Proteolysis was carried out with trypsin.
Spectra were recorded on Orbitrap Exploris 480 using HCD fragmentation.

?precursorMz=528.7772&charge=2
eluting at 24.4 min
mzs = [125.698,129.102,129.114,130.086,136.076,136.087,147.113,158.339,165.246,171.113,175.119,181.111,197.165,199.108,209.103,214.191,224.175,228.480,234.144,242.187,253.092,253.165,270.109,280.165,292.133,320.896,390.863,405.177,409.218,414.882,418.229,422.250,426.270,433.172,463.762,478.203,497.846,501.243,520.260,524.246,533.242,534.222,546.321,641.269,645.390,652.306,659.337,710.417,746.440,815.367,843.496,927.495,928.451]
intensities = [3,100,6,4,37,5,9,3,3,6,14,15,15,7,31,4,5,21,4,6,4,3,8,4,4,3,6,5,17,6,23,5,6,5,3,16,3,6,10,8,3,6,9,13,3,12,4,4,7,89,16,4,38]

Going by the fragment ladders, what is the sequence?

The precursor's neutral mass is 1055.540 Da, given m/z 528.7772 and charge 2+.

y series, read from the C-terminus, beginning at water plus a proton (19.018):
y1 175.119: +156.101 = R
y3 409.218: +234.099 = possibly A + Y, or F + S, or H + P (order not shown)
y4 524.246: +115.028 = D
y5 652.306: +128.060 = Q
y6 815.367: +163.061 = Y
y7 928.451: +113.084 = L/I
From the last y ion up to MH+: 128.10 = K

These singly charged ions give only part of the sequence: KLYQD{234.099}R. L stands for leucine or isoleucine, which have the same mass.

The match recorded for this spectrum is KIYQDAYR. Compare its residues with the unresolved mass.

234.099: AY, 234.100 by calculation
Total: 1055.540 Da calculated, 1055.540 Da from the precursor.

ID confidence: 0.99
Explained peaks: 815.367 is y(6), 928.451 is y(7), 136.076 is imm. Y, 409.218 is y(3), 175.119 is y(1), 652.306 is y(5), 520.260 is prec-NH3(2+), 524.246 is y(4), 242.187 is b(2), 129.114 is imm. R, 224.175 is b(2)-H2O, 214.191 is a(2)